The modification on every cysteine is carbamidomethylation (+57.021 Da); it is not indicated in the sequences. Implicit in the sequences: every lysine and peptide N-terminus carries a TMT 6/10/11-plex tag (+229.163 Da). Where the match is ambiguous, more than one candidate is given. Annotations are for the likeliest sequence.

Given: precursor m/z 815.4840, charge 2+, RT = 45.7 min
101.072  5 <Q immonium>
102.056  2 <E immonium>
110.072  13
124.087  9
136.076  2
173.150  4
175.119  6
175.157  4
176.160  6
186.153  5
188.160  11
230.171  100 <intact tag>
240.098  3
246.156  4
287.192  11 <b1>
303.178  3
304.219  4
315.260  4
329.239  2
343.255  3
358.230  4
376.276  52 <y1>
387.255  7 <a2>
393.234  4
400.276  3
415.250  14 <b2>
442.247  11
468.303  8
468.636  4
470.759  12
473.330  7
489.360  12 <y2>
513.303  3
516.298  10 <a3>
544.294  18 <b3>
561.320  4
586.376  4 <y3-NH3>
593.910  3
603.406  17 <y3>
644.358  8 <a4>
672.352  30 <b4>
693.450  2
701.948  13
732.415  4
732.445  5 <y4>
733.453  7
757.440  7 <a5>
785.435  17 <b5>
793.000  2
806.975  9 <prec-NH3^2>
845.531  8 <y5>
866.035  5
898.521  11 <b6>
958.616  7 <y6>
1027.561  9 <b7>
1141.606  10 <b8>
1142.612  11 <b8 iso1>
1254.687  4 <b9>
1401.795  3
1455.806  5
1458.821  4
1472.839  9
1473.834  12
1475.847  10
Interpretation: GQEQLLENIK, 0.99
Chemical formula: C66[13C]8H126N16[15N]2O22; Calculated monoisotopic mass: 1628.9503 Da; Error: +1.9 ppm; Bonds covered: 9 of 9; Organism: Mus musculus

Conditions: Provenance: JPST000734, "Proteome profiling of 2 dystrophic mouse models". Species sampled: Mus musculus. Experimental condition: strain: C57BL/6 background; material: tibialis anterior muscle; health: mixed: healthy and Duchenne muscular dystrophy models; time: 16 weeks of age; multiplexed genotypes: wild type, mdx, mdx52 (3 mice each); fraction: IEF fraction 50. Proteolysis: trypsin. Spectra from Q Exactive, fragmentation method HCD.